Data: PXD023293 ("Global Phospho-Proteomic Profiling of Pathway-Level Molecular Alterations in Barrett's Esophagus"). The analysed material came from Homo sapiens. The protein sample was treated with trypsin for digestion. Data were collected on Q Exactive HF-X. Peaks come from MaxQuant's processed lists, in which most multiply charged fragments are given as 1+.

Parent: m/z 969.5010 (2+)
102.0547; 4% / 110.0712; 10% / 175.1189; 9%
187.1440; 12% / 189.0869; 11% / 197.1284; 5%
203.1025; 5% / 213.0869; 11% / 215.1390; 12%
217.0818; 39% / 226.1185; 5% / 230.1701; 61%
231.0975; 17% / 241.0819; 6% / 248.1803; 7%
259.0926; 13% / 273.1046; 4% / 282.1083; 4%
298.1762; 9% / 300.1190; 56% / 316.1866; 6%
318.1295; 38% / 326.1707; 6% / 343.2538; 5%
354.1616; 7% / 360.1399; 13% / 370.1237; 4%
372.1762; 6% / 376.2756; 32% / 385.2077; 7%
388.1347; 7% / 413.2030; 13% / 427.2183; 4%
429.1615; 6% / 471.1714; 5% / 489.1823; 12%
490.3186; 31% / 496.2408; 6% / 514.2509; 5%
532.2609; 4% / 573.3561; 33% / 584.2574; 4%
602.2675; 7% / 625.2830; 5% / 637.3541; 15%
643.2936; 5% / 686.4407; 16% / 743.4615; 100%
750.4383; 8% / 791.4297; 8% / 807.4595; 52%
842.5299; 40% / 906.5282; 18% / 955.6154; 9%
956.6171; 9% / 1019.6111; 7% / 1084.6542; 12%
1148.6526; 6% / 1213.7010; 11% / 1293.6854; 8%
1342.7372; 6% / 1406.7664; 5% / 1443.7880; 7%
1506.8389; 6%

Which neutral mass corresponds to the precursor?
A neutral mass of 1936.987 Da follows from (m/z − 1.00728) × 2.

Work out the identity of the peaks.
ion	m/z
y1 +K[+229.1629]	376.2756
y2 +N	490.3186
y3 +M[+15.9949]	637.3541
y4 +L	750.4383
y5 +G	807.4595
y6 +V	906.5282
y7 +L	1019.6111
y8 +E	1148.6526
b2 +SE	217.0818
b3 +T	318.1295
b5 +IT	532.2609
y3-CH4SO	573.3561
y4-CH4SO	686.4407
y5-CH4SO	743.4615
y6-CH4SO	842.5299
y7-CH4SO	955.6154
y8-CH4SO	1084.6542
y9-CH4SO	1213.7010
y10-CH4SO	1342.7372
y11-CH4SO	1443.7880
b3-H2O	300.1190
b4-H2O	413.2030
b5-H2O	514.2509
b6-H2O	643.2936
a2	189.0869
TIT-H2O internal	298.1762
TIT internal	316.1866
TEE internal	360.1399
EEE-H2O internal	370.1237
EEL internal	372.1762
EEE internal	388.1347
TEEE internal	489.1823
immonium E	102.0547
whole tag	230.1701
y7-CH4SO iso1	956.6171

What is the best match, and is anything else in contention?
SETITEEELVGLM[+15.9949]NK[+229.1629]
Reliability: 0.99
Next best: -

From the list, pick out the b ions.
b2, b3 and b5.

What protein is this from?
Carbonyl reductase [NADPH] 1 (CBR1, P16152), residues 160 to 174.

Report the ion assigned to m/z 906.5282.
The ion y6 gives the peak at m/z 906.5282; it corresponds to the last 6 residues (VGLMNK), charge 1+.

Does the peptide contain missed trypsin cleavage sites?
No missed cleavages.